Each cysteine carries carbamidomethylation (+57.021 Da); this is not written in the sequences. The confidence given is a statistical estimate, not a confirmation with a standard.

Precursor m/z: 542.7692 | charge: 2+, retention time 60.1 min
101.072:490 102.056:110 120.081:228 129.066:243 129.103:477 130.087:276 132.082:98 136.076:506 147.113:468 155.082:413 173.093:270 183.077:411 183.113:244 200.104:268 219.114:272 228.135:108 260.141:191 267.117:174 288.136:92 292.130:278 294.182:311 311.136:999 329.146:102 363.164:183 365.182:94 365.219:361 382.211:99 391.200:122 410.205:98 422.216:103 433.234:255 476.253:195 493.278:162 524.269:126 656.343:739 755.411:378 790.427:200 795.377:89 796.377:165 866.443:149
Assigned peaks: 147.113 -> y1+ +K, 294.182 -> y2+ +F, 365.219 -> y3+ +A, 493.278 -> y4+ +Q, 656.343 -> y5+ +Y, 755.411 -> y6+ +V, 329.146 -> b3+ +EAQ, 129.103 -> y1-H2O+, 130.087 -> y1-NH3+, 476.253 -> y4-NH3+, 866.443 -> y7-NH3+, 183.077 -> b2-H2O+, 311.136 -> b3-H2O+, 410.205 -> b4-H2O+, 102.056 -> a1+, 173.093 -> a2+, 200.104 -> int. AQ, 219.114 -> int. AF, 228.135 -> int. QV, 292.130 -> int. YQ, 391.200 -> int. QVY, 101.072 -> Q immonium, 120.081 -> F immonium, 136.076 -> Y immonium
Sequence: EAQVYQAFK isolated at M+1
Estimated confidence: 0.90
Modified residues: none; Molecular formula: C50H74N12O15; Observed mass: 1083.524 Da (M+1 peak); Order taken from the database: E1-Q3

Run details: The sample analysed here came from Homo sapiens. The sample: method: Q Exactive, LC-MS/MS. Digestion was done with trypsin. Fragmentation was carried out by HCD.